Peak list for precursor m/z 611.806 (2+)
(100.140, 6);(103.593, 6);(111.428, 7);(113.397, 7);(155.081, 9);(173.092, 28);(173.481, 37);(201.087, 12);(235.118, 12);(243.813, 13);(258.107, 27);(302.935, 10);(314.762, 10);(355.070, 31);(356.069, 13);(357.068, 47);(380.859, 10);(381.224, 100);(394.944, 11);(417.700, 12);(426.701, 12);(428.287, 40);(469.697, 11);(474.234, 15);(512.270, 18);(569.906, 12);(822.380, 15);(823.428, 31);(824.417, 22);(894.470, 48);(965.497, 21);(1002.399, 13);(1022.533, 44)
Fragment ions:
| m/z | ion |
|---|---|
| 381.22 | y3 |
| 823.43 | y7 |
| 894.47 | y8 |
| 965.50 | y9 |
| 1022.53 | y10 |
| 201.09 | b2 |
| 258.11 | b3 |
| 173.09 | a2 |
| 235.12 | int. PH |
Match: AEGAADDLVPHK - 0.90
Modified residues: none; Elemental formula: C52H83N15O19; Backbone bonds with an ion: 5 of 11; Taxon: Schizosaccharomyces japonicus; Precursor neutral mass: 1221.597 Da; Stretches of unproven order: A1-E2, D6-V9, P10-K12

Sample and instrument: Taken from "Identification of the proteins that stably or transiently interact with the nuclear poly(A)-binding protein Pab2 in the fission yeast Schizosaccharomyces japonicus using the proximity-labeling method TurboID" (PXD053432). The sample was prepared from Schizosaccharomyces japonicus. Recorded for this sample: material: vegetative cells; genotype: Pab2-TurboID fusion; treatment: bait: Pab2-TurboID proximity labeling; extract: streptavidin enrichment of biotinylated proteins. Proteolysis: trypsin. Run on Orbitrap Fusion, fragmented with HCD.